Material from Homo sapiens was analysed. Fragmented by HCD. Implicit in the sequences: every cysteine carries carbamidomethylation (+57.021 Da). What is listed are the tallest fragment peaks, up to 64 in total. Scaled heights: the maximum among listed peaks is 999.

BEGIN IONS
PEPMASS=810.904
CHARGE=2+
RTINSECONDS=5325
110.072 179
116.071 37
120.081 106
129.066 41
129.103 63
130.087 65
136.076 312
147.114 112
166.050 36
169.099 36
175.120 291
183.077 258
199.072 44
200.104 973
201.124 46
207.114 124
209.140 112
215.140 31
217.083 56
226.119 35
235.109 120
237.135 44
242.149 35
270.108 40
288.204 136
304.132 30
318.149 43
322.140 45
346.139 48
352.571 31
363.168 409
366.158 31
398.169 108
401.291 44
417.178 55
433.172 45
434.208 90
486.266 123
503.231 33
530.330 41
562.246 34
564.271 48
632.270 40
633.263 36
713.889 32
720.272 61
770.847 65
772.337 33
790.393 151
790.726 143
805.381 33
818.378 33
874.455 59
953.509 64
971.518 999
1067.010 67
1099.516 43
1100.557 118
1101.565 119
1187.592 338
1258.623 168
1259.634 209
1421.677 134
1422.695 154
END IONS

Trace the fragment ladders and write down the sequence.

Given a precursor m/z of 810.904 and a charge of 2+, the neutral mass equals 1619.793 Da.

y series, read from the C-terminus, starting from water plus a proton (19.018):
y1 175.120: +156.102 = R
y2 288.204: +113.084 = L/I
y3 401.291: +113.087 = L/I
y4 530.330: +129.039 = E
y? 874.455: +344.125 = residues left unassigned
y? 971.518: +97.063 = P
y? 1100.557: +129.039 = E
y? 1187.592: +87.035 = S
y? 1258.623: +71.031 = A
y? 1421.677: +163.054 = Y
Difference between MH+ and the last y ion: 199.12 = a gap (could be A + K, in either order)

b ions read from the N-terminal end; the starting point is a proton (1.007):
b2 200.104: +199.097 = a gap (could be A + Q, in either order)
b3 363.168: +163.064 = Y
b4 434.208: +71.040 = A

From these steps alone: <199.097>YASEP<344.125>ELLR. L stands for leucine or isoleucine, which have the same mass.

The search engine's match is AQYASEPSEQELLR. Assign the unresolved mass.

- AQ: calculated 199.096, observed 199.097
- SEQ: calculated 344.133, observed 344.125
Peptide mass: 1619.779 Da (calculated).

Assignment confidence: high, 99%
Fragment ions:
136.08 → imm. Y
175.12 → y1+
183.08 → b2-NH3+
199.07 → internal SE-H2O
200.10 → b2+
207.11 → internal YA-CO
217.08 → internal SE
235.11 → internal YA
288.20 → y2+
304.13 → internal YAS-H2O
322.14 → internal YAS
346.14 → b3-NH3+
363.17 → b3+
401.29 → y3+
417.18 → b4-NH3+
434.21 → b4+
486.27 → y8++
503.23 → b5-H2O+
530.33 → y4+
632.27 → b6-H2O+
633.26 → b6-NH3+
874.46 → y7+
953.51 → y8-H2O+
971.52 → y8+
1100.56 → y9+
1101.57 → y9+ 13C
1187.59 → y10+
1258.62 → y11+
1259.63 → y11+ 13C
1421.68 → y12+